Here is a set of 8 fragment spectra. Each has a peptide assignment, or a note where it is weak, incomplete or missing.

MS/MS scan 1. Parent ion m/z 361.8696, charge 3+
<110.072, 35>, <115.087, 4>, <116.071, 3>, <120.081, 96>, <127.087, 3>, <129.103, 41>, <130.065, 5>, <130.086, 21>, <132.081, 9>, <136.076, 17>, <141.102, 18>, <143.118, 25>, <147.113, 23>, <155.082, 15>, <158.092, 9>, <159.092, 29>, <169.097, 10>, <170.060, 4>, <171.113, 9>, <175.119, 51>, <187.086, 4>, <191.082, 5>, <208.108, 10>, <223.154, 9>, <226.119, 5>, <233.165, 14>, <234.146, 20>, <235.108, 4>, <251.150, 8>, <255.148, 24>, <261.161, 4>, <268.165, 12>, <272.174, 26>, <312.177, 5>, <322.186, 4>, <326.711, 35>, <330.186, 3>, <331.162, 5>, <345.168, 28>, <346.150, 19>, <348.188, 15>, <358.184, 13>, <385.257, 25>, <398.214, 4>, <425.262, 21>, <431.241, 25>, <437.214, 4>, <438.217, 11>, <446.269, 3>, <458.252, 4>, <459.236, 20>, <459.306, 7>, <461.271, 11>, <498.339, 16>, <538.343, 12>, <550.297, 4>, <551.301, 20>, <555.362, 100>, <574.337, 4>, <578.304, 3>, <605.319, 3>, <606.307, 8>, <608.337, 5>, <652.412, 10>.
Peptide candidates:
  QPHIFLNSK, 0.99
Modified residues: none | Matched intensity: 36% | Organism: Neurospora crassa | Measured neutral mass: 1082.587 Da
What each peak is: immonium H (110.072); immonium F (120.081); y1-H2O (129.103); y1-NH3 (130.086); y1 (147.113); b2-H2O (208.108); b2 (226.119); y2 (234.146); y3-NH3 (331.162); b3-H2O (345.168); b3-NH3 (346.150); y3 (348.188); b4-H2O (458.252); b4-NH3 (459.236); y4 (461.271); b5-H2O (605.319); b5-NH3 (606.307); y5 (608.337)

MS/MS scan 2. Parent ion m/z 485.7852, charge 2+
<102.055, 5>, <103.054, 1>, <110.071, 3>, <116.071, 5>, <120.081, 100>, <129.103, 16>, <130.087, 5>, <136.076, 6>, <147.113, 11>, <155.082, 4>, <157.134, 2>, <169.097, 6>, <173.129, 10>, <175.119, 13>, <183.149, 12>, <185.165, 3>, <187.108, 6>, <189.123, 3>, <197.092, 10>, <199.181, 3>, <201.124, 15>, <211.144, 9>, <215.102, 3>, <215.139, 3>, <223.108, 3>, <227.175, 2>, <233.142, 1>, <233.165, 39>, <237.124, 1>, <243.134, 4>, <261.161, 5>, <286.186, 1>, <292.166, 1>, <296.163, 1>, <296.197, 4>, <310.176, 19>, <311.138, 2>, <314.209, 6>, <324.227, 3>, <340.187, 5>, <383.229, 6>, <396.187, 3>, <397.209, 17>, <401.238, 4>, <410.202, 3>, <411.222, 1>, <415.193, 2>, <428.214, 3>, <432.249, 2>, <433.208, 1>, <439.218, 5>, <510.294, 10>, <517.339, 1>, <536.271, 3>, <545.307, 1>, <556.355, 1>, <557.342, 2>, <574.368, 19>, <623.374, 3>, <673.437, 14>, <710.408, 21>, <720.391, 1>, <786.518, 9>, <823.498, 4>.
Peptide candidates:
  FLSLLSYK, 0.99
Modified residues: none | Matched intensity: 66% | Organism: Neurospora crassa | Measured neutral mass: 969.556 Da
What each peak is: immonium F (120.081); y1-H2O (129.103); y1-NH3 (130.087); immonium Y (136.076); y1 (147.113); int. LS-CO (173.129); int. LL-CO (199.181); int. LS (201.124); int. LL (227.175); a2 (233.165); b2 (261.161); y2-H2O (292.166); int. LSL-H2O (296.197); y2 (310.176); int. LSL (314.209); y3 (397.209); int. SLLS (401.238); y4 (510.294); b5-H2O (556.355); b5 (574.368); y5 (623.374); y6 (710.408); y7 (823.498)

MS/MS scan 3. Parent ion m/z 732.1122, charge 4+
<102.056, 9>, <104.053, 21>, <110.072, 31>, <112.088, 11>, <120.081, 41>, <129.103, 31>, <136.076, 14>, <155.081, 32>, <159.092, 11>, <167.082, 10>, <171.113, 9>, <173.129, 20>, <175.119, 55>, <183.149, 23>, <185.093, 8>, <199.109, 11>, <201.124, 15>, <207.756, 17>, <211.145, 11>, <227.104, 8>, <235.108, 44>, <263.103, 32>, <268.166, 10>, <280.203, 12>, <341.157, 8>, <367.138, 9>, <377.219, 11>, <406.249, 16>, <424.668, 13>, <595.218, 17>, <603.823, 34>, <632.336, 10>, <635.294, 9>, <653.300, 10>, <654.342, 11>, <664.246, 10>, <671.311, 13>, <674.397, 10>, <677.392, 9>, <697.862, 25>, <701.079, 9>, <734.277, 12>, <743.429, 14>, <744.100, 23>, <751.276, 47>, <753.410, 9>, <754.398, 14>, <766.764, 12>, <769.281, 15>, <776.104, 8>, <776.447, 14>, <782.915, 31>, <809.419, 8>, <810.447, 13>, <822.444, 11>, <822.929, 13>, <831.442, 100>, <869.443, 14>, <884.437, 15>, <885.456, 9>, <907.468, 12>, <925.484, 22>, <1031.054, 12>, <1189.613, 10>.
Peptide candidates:
  RDS[Phospho]GVSSPPISTPGISTPGTESPHGLRR, 0.85
Modified residues: phosphorylation on S3 | Matched intensity: 57% | Organism: Neurospora crassa | Measured neutral mass: 2924.420 Da
What each peak is: immonium E (102.056); immonium H (110.072); immonium R-NH3 (112.088); int. PG (155.081); int. SP-H2O (167.082); int. GI (171.113); int. IS-CO (173.129); y1 (175.119); int. PI-CO (183.149); int. SP (185.093); int. TP (199.109); int. IS (201.124); int. PI (211.145); int. PGI (268.166); b3-H3PO4 (341.157); b8-H2O^2 (424.668); b5 (595.218); y11^2 (603.823); y12^2 (654.342); b6-H2O (664.246); b7-H3PO4 (671.311); y13^2 (697.862); b7-H2O (751.276); y14^2 (754.398); b7 (769.281); y15^2 (782.915); y16-H2O^2 (822.444); y16-NH3^2 (822.929); y16^2 (831.442); y18^2 (925.484); y11-NH3 (1189.613)

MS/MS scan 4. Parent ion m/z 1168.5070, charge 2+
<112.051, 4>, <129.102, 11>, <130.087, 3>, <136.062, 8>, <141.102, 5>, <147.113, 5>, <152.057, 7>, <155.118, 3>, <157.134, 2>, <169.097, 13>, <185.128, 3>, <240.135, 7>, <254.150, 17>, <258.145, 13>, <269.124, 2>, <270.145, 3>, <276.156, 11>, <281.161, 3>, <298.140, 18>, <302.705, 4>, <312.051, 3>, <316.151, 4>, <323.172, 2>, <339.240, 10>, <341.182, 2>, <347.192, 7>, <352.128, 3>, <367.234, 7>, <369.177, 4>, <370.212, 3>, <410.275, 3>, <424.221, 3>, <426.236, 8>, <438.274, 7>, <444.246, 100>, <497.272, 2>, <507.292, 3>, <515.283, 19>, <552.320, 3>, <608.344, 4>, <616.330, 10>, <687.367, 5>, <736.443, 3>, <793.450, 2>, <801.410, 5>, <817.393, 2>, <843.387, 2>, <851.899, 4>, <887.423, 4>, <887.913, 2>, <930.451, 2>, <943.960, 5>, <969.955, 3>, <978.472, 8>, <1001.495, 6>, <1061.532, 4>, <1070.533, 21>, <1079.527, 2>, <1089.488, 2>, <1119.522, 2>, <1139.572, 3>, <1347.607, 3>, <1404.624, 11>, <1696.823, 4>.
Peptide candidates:
  ALS[Phospho]LAS[Phospho]TKGGSSDAENATAPAEK, 0.85
  ALS[Phospho]LAST[Phospho]KGGSSDAENATAPAEK, 0.10
The doubt is over which residue is modified.
Modified residues: phosphorylation on S3 and phosphorylation on S6 | Matched intensity: 72% | Organism: Neurospora crassa | Measured neutral mass: 2334.999 Da
What each peak is (top candidate): y1-H2O (129.102); y1-NH3 (130.087); int. AP-CO (141.102); y1 (147.113); a2 (157.134); int. AP (169.097); b2 (185.128); int. APA (240.135); b3-H3PO4 (254.150); y2-H2O (258.145); int. TAP (270.145); y2 (276.156); int. PAE (298.140); int. ATAP (341.182); y3 (347.192); b3 (352.128); b4-H3PO4 (367.234); int. APAE (369.177); y4-H2O (426.236); b5-H3PO4 (438.274); y4 (444.246); y5-H2O (497.272); y5 (515.283); y6 (616.330); y7 (687.367); y8 (801.410); y17^2 (817.393); y18-H3PO4^2 (851.899); y19-H3PO4^2 (887.423); y9 (930.451); y20-H3PO4^2 (943.960); y10 (1001.495); prec-H3PO4^2 (1119.522); y14 (1347.607); y15 (1404.624)

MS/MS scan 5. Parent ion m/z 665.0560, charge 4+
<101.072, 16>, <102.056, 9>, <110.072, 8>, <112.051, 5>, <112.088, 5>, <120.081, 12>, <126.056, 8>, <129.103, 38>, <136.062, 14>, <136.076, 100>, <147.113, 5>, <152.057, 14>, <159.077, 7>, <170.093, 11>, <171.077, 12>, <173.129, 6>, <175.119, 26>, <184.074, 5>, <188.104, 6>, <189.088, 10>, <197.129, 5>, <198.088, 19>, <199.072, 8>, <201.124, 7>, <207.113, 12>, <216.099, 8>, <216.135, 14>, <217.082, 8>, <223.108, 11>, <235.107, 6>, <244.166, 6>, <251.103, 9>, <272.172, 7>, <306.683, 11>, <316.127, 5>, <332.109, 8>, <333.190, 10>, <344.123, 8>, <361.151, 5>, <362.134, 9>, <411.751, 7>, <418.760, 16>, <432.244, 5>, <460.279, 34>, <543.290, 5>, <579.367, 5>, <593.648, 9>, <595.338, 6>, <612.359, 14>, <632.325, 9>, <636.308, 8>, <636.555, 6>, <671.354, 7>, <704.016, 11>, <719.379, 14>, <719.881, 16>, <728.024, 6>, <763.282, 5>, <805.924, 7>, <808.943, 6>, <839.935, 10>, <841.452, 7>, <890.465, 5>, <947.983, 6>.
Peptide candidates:
  QSYASEDYENEVRS[Phospho]PPLPSRPR, 0.65
  QSYAS[Phospho]EDYENEVRSPPLPSRPR, 0.20
The doubt is over which residue is modified.
Organism: Neurospora crassa | Measured neutral mass: 2656.195 Da
What each peak is (top candidate): a1 (101.072); immonium E (102.056); immonium R-NH3 (112.088); immonium Y (136.076); int. AS (159.077); y1 (175.119); a2 (188.104); int. SE-CO (189.088); b2-H2O (198.088); b2-NH3 (199.072); int. YA-CO (207.113); b2 (216.099); int. SE (217.082); int. SY-CO (223.108); int. YA (235.107); int. SY (251.103); y2 (272.172); y5^2 (306.683); int. SED (332.109); b3-H2O (361.151); b3-NH3 (362.134); y7^2 (411.751); y8^2 (460.279); y5-NH3 (595.338); y5 (612.359)

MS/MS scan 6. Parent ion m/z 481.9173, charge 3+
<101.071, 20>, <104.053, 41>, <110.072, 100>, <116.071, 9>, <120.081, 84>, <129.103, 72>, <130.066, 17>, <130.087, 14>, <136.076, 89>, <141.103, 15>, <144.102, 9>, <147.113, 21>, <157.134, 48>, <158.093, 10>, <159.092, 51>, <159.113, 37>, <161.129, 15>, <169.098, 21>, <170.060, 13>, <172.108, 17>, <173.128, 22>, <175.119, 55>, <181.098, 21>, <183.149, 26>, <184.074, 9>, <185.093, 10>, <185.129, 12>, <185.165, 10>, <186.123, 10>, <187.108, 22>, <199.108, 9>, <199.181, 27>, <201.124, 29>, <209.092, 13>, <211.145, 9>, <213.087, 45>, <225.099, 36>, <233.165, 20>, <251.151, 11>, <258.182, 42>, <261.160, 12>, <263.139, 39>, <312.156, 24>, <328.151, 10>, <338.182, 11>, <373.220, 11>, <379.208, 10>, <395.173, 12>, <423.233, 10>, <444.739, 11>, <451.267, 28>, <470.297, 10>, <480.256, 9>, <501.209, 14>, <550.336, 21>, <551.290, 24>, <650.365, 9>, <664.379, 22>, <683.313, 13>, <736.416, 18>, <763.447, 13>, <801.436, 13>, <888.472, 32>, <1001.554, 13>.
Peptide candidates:
  MPDVISHIQTFR, 0.99
Modified residues: none | Matched intensity: 34% | Organism: Neurospora crassa | Measured neutral mass: 1442.730 Da
What each peak is: immonium Q (101.071); immonium M (104.053); immonium H (110.072); immonium F (120.081); y1-NH3 (158.093); y1 (175.119); int. PDV (312.156); int. ISH (338.182); int. HIQ (379.208); y3 (423.233); y7^2 (444.739); int. ISHI (451.267); int. HIQT (480.256); y4 (551.290); y5 (664.379); y6 (801.436); y7 (888.472); y8 (1001.554)

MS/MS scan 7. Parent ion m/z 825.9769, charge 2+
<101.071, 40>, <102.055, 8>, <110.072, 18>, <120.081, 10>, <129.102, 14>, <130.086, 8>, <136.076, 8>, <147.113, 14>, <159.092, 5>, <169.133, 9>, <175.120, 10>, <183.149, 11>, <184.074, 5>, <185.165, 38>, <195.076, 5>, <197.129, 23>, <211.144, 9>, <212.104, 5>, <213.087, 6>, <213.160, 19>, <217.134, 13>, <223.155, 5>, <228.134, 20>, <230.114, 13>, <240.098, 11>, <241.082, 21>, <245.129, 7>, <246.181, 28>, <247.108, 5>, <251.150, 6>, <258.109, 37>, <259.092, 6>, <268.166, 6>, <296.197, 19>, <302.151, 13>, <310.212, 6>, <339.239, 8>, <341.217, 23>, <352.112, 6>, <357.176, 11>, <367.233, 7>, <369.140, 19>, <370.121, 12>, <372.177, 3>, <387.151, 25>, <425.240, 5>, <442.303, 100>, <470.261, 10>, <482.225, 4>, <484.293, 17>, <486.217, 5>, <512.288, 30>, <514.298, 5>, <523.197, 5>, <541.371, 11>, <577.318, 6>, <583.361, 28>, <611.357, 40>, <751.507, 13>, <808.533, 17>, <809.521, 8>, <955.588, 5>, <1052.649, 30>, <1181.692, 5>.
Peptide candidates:
  IVQEEPFGPIVPVVK, 0.99
Modified residues: none | Matched intensity: 61% | Organism: Neurospora crassa | Measured neutral mass: 1649.939 Da
What each peak is: immonium Q (101.071); immonium E (102.055); immonium F (120.081); y1-H2O (129.102); y1-NH3 (130.086); y1 (147.113); a2 (185.165); b2 (213.160); y2 (246.181); int. GPI (268.166); int. VPV (296.197); int. PFG (302.151); int. PIV (310.212); b3 (341.217); int. VQE (357.176); int. GPIV (367.233); int. QEE-H2O (369.140); int. QEE (387.151); y4 (442.303); b4 (470.261); int. VQEE (486.217); int. PFGPI (512.288); y5 (541.371); int. PFGPIV (611.357); y7 (751.507); y8 (808.533); y10 (1052.649); y11 (1181.692)

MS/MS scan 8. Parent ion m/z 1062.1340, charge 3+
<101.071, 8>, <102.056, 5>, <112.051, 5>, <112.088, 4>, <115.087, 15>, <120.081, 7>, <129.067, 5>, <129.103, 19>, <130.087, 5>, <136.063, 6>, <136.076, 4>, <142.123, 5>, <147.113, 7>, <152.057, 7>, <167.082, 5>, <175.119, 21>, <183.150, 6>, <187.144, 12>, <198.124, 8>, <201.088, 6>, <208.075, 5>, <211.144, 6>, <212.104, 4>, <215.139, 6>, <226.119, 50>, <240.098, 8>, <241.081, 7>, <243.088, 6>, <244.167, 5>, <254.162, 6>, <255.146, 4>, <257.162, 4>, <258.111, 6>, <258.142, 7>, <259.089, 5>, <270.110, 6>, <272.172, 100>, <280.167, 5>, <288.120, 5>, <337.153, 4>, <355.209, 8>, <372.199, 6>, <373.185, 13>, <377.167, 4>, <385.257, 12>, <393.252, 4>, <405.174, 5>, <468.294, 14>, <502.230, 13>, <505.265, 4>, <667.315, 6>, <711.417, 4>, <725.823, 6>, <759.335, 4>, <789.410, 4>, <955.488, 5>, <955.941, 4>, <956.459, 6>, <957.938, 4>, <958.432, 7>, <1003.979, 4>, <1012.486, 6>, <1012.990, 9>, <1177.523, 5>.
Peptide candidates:
  LTPQFEQEQAGGSLEEEEEEDKDLT[Phospho]PR, 0.90
Modified residues: phosphorylation on T25 | Matched intensity: 44% | Organism: Neurospora crassa | Measured neutral mass: 3183.380 Da
What each peak is: immonium Q (101.071); immonium E (102.056); immonium R-NH3 (112.088); immonium F (120.081); y1 (175.119); a2 (187.144); b2 (215.139); y2-H2O (254.162); y2-NH3 (255.146); y2 (272.172); y3-H3PO4 (355.209); int. PQF (373.185); int. QFE (405.174); y4-H3PO4 (468.294); int. PQFE (502.230); y6-H3PO4 (711.417); int. PQFEQE (759.335); y8-H3PO4 (955.488); y17-H3PO4^2 (957.938); y17-H3PO4^2+i (958.432)

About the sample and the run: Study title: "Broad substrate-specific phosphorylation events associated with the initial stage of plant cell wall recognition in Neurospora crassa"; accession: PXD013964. The sample was prepared from Neurospora crassa. Proteins were proteolysed with trypsin. The mass spectrometer used for acquisition was Q Exactive.